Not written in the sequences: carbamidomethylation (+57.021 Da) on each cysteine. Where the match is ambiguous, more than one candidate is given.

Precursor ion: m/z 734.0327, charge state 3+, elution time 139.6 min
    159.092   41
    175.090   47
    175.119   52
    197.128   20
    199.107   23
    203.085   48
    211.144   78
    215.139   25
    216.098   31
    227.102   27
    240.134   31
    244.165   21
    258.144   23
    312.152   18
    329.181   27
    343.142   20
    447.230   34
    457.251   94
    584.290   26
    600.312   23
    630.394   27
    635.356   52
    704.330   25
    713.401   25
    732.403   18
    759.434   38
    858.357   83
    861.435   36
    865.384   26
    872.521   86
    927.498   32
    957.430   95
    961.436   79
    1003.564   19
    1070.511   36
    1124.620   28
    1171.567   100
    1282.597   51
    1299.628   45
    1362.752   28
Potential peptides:
1) AMASVITNLQTLVCNHGGASR (90%)
Modified residues: only the fixed ones | Molecular formula: C90H154N30O30S2 | Intensity explained: 46% | Backbone bonds with an ion: 9 of 20 | Protein: Serine/threonine-protein phosphatase 4 regulatory subunit 4-like (A0A5K4F325) | Location: 281-301 | Organism: Schistosoma mansoni | Precursor neutral mass: 2199.076 Da
Labelled peaks:
175.119: y1
447.230: y5
584.290: y6
858.357: y8
957.430: y9
1070.511: y10
1171.567: y11
1299.628: y12
203.085: b2
1282.597: y12-NH3
343.142: b4-H2O
175.090: a2
216.098: GAS internal
240.134: ASV-H2O internal
258.144: ASV internal
329.181: ITN internal

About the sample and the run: Species: Schistosoma mansoni. Conditions of this sample: material: male head; time: adult, 45 days after mouse infection; sex: male. The protease used was trypsin.